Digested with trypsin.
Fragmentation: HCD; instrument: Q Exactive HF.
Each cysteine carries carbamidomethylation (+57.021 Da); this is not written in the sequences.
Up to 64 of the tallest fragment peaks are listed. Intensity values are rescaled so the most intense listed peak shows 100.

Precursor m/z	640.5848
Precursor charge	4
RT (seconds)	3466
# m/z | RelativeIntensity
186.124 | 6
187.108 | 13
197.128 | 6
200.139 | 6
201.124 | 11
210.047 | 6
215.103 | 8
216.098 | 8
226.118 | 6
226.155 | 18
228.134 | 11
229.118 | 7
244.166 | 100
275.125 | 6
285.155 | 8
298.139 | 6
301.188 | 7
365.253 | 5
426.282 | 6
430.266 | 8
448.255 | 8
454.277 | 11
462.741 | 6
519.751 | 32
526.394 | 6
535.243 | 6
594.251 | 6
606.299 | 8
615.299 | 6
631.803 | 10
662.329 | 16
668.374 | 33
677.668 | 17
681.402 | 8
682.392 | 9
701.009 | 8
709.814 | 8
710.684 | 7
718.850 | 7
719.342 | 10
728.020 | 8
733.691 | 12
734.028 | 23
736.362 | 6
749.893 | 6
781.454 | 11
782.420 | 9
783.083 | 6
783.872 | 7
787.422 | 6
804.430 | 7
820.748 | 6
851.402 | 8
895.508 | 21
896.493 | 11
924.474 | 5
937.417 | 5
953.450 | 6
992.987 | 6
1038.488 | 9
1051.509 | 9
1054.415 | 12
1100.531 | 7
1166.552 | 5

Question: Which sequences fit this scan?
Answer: VDTRPVINVETHHHHEEVSVPK
Confidence: 99%
Alternative assignments: none found

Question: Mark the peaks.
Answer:
244.166,y_2
430.266,y_4
787.422,y_7
924.474,y_8
462.741,y_8 2+
718.850,y_12 2+
782.420,y_20 3+
820.748,y_21 3+
215.103,b_2
285.155,b_5 2+
668.374,b_6
781.454,b_7
895.508,b_8
448.255,b_8 2+
749.893,b_13 2+
677.668,b_17 3+
710.684,b_18 3+
226.155,y_2-H2O
298.139,b_3-H2O
1100.531,b_19-NH3 2+
187.108,a_2
197.128,internal PV
200.139,internal IN-CO
201.124,internal VE-CO
228.134,internal IN
229.118,internal VE
275.125,internal HH
454.277,internal TRPV

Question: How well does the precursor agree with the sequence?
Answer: Theory gives m/z 640.5820; the error is then +4.3 ppm.

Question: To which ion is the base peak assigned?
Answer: The m/z 244.166 peak is y_2, meaning the last 2 residues (PK), charge 1+.

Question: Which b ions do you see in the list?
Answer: b2, b5, b6, b7, b8, b13, b17 and b18.